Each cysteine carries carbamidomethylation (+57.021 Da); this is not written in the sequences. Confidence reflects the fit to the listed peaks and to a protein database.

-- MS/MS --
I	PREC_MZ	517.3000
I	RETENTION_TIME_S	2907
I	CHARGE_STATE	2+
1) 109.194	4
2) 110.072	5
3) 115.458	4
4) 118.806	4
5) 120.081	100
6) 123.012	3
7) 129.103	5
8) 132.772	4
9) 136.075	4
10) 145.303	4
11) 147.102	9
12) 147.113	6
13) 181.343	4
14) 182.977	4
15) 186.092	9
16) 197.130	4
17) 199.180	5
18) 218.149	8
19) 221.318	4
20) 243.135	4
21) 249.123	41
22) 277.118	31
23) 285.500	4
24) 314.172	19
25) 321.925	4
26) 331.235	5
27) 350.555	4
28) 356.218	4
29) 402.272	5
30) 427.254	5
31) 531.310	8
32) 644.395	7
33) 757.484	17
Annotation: y1 (147.113), y2 (218.149), y3 (331.235), y4 (402.272), y5 (531.310), y6 (644.395), y7 (757.484), b2 (277.118), y1-H2O (129.103), a2 (249.123), EI internal (243.135), LEA internal (314.172), EIL internal (356.218), ILEA internal (427.254), F immonium (120.081)
Leading candidate: FEILEAIAK 99%
Modified residues: none; Theoretical neutral mass: 1032.5855 Da; Cleavages seen: 7 of 8; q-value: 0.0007; Precursor neutral mass: 1032.585 Da; Order not fixed by the main ion series: F1-E2

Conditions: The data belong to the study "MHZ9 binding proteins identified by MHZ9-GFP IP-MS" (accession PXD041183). The biological material was derived from Oryza sativa. Sample details: material: etiolated seedlings; treatment: ethylene; dose: 10 μL/L; time: 8 h ethylene, 2-day-old seedlings; extract: GFP-Trap immunoprecipitation. The digestion used trypsin. Tandem mass spectra were obtained on Q Exactive.